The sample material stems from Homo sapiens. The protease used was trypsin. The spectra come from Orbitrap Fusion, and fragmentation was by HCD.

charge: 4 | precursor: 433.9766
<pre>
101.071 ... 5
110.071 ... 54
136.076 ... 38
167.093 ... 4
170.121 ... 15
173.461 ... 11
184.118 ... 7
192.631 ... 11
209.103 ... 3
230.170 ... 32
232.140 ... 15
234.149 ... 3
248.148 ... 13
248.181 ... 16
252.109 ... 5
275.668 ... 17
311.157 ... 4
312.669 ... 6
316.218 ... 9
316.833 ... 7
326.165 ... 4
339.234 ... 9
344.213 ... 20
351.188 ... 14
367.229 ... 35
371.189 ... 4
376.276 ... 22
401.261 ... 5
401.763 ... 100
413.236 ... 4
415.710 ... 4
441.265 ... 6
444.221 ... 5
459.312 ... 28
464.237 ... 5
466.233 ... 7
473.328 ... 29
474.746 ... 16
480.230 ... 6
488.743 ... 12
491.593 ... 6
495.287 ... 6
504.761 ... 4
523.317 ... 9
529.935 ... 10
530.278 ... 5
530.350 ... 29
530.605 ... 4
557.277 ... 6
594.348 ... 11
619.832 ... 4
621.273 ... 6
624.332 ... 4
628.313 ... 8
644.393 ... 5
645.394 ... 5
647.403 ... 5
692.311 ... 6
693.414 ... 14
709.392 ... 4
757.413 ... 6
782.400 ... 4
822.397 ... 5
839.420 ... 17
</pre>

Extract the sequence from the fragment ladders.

The neutral mass calculated from the precursor m/z 433.9766 and charge 4+ is 1731.877 Da.

From a start of water plus a proton (19.018), the y ions read from the C-terminal end:
y1 376.276: +357.258 = K(+229.16)
y2 523.317: +147.041 = M(+15.99)
y3 594.348: +71.031 = A
y4 757.413: +163.065 = Y
Last y -> MH+ (whole peptide): 975.47 = an unread stretch

b ladder as read from the N-terminus, with a proton (1.007) as the base:
b1 367.229: +366.222 = H with the terminal +229.16
b2 495.287: +128.058 = Q
b3 624.332: +129.045 = E
b5 782.400: +158.068 = a gap that may be A + S, or G + T (this step gives no order)
b6 839.420: +57.020 = G

Across the two ladders, b 839.420 to the complement of y 757.413: 137.06 = H

Together the steps give [TMT6plex]-HQE{158.068}GHYAM[Oxidation]K[TMT6plex], with each open stretch written as its mass.

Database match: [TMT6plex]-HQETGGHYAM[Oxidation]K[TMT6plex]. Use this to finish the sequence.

Gap 158.068 -> TG (158.069)
Total: 1731.877 Da calculated, 1731.877 Da from the precursor.

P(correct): 0.99
Peak labels: 110.071 is immonium H; 136.076 is immonium Y; 367.229 is b1; 230.170 is intact tag; 530.350 is y3-CH4SO; 459.312 is y2-CH4SO; 376.276 is y1; 839.420 is b6; 693.414 is y4-CH4SO; 248.148 is b2++; 488.743 is b7++; 594.348 is y3; 339.234 is a1; 523.317 is y2; 184.118 is b1++; 495.287 is b2; 312.669 is b3++; 757.413 is y4; 480.230 is b7-NH3++; 101.071 is immonium Q; 252.109 is internal-GGH; 822.397 is b6-NH3; 326.165 is b7+++; 782.400 is b5; 504.761 is y7++; 624.332 is b3